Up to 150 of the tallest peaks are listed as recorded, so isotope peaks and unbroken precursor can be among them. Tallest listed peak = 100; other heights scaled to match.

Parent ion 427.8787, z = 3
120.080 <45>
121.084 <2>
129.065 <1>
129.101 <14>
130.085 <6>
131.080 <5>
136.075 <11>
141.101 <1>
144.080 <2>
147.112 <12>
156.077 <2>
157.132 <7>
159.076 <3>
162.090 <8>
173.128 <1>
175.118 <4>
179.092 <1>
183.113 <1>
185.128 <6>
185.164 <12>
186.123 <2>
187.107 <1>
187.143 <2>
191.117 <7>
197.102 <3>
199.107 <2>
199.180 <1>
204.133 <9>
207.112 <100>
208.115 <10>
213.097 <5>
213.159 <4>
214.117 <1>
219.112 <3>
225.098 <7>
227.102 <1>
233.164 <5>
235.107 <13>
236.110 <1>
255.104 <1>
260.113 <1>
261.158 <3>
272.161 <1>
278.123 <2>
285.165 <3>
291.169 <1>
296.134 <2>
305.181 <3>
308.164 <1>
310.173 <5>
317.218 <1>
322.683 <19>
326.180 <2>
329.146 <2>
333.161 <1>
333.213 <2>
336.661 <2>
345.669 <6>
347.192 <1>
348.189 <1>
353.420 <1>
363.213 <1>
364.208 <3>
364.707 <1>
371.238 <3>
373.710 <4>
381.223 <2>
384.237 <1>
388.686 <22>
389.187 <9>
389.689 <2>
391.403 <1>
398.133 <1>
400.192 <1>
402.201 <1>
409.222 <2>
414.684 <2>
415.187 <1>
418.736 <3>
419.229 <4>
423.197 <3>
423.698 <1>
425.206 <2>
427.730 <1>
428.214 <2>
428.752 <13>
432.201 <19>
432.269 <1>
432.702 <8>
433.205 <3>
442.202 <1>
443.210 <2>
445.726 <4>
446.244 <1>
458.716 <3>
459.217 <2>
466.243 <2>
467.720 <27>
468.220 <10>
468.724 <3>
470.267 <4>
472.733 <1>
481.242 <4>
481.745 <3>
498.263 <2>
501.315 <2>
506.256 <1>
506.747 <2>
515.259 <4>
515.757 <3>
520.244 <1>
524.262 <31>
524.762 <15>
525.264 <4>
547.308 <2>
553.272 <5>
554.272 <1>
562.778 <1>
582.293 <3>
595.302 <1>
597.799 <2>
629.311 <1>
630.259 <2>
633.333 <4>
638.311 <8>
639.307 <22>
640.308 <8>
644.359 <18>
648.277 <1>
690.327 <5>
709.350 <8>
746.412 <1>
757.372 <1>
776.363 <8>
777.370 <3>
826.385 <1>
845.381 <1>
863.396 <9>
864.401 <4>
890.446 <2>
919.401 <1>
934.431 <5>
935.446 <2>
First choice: SFLASHGYNTGK
Estimated confidence: 0.99
Modified residues: none | Chemical formula: C57H84N16O18 | Error: -0.5 ppm | Intensity explained: 67% | Backbone bonds with an ion: 10 of 11 | Taxon: Caenorhabditis elegans | Neutral mass: 1280.614 Da | Residues whose order the peaks leave open: G7-Y8
Fragment ions: 120.080 immonium F; 121.084 immonium F+i; 129.101 y1-18; 130.085 y1-17; 131.080 int AS-28; 136.075 immonium Y; 147.112 y1; 157.132 int LA-28; 159.076 int AS; 185.128 int LA; 186.123 y2-18; 187.107 y2-17; 197.102 int SH-28; 204.133 y2; 207.112 a2; 208.115 a2+i; 225.098 int SH; 233.164 int FL-28; 235.107 b2; 236.110 b2+i; 261.158 int FL; 272.161 int LAS; 278.123 int ASH-18; 296.134 int ASH; 305.181 y3; 348.189 b3; 388.686 y7^2; 389.187 y7^2+i; 389.689 y7^2+2i; 402.201 y4-17; 419.229 b4; 423.197 b8-18^2; 423.698 b8-18^2+i; 432.201 b8^2; 432.702 b8^2+i; 433.205 b8^2+2i; 458.716 y9-18^2; 459.217 y9-18^2+i; 467.720 y9^2; 468.220 y9^2+i; 468.724 y9^2+2i; 506.256 b5; 515.259 y10-18^2; 515.757 y10-18^2+i; 524.262 y10^2; 524.762 y10^2+i; 525.264 y10^2+2i; 597.799 y11^2; 639.307 y6; 640.308 y6+i; 776.363 y7; 777.370 y7+i; 845.381 b8-18; 863.396 b8; 864.401 b8+i; 934.431 y9

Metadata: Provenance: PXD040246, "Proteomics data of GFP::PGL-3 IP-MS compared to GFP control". Sample from Caenorhabditis elegans. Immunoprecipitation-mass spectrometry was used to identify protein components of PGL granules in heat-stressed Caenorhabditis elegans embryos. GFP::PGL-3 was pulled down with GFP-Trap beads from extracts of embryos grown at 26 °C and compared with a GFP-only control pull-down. Experimental condition: material: embryos; treatment: heat stress (26 °C); extract: GFP-Trap immunoprecipitation. The peptides result from digestion with trypsin. Spectra were recorded on Orbitrap Exploris 480 using HCD fragmentation.